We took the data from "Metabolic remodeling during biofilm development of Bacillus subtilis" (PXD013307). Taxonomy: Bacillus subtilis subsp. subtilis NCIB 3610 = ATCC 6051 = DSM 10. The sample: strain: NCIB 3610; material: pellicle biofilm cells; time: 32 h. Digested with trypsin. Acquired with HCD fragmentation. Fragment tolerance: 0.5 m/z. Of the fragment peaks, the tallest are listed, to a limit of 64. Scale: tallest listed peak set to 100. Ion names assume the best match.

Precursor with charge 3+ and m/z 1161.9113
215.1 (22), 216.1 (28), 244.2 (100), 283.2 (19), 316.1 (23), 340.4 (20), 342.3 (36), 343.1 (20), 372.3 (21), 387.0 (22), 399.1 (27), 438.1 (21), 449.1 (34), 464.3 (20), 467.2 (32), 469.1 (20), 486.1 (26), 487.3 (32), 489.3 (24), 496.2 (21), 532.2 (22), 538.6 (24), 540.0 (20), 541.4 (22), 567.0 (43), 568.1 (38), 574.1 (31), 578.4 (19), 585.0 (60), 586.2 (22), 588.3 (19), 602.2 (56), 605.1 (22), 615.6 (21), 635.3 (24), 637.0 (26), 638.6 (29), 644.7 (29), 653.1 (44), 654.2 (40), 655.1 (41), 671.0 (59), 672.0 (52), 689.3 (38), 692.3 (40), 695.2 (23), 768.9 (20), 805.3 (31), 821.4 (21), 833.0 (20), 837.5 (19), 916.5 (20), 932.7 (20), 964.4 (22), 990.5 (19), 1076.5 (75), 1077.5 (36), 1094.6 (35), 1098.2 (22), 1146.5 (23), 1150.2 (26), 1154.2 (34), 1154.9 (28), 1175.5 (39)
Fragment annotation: a3 (215.1) | y2 (244.2) | b4-NH3 (283.2) | b5 (387.0) | y4 (464.3) | y11++ (588.3) | b7 (602.2) | y6 (635.3) | b8 (689.3) | y7 (692.3) | y8 (821.4) | y17++ (916.5) | y18++ (990.5) | y10 (1076.5) | y10 isotope (1077.5) | y21++ (1154.2) | b22++ (1154.9) | y11 (1175.5)
Assignment: ANGGSNTSPEDFLSQFEVTLLTVGK[Butyryl]EGGNGYPK [90%]
Intensity explained: 33%; Cleavages seen: 13 of 32; Protein match: Major biofilm matrix component (tasA, P54507); Protein's organism: Bacillus subtilis; Precursor neutral mass: 3482.712 Da; Residues whose order the peaks leave open: A1-S5, N6-T7, P9-F12, L13-Q15, E17-T22, G24-K25, G28-N29, G30-Y31, P32-K33